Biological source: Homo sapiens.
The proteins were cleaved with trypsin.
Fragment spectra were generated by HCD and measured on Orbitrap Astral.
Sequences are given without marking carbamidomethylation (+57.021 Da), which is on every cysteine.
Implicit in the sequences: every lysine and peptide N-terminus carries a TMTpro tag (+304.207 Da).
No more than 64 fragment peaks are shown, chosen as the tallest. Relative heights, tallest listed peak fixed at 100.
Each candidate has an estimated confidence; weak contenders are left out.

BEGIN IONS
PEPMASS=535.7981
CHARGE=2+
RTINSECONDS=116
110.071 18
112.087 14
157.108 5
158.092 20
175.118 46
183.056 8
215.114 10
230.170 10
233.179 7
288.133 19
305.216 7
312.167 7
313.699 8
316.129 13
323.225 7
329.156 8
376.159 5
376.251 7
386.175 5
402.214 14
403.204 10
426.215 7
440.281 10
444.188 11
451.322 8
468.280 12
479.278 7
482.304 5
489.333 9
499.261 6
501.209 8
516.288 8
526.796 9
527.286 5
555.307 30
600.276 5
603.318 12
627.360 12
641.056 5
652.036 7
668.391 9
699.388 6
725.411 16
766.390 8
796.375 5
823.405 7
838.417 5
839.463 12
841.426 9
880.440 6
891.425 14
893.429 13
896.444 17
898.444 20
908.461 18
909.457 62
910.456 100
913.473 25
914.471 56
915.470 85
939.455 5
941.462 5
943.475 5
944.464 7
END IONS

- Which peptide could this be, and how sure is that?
  YSLGNGR
How sure: 0.99
Alternatives: none found

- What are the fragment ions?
  112.09 -> imm. R-NH3, 157.11 -> y1-H2O, 158.09 -> y1-NH3, 175.12 -> y1, 215.11 -> y2-NH3, 305.22 -> cleaved tag, 329.16 -> y3-NH3, 386.18 -> y4-NH3, 403.20 -> y4, 440.28 -> a1, 468.28 -> b1, 499.26 -> y5-NH3, 516.29 -> y5, 526.80 -> p-H2O++, 527.29 -> p-NH3++, 555.31 -> b2, 603.32 -> y6, 668.39 -> b3, 725.41 -> b4, 839.46 -> b5

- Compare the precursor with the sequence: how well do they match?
  The deviation from the calculated m/z of 535.7993 is -2.3 ppm.

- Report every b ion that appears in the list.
  b1, b2, b3, b4 and b5.

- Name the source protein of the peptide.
  2',3'-cyclic-nucleotide 3'-phosphodiesterase (CNP, P09543), residues 373 to 379.

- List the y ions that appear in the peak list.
  y1, y4, y5 and y6.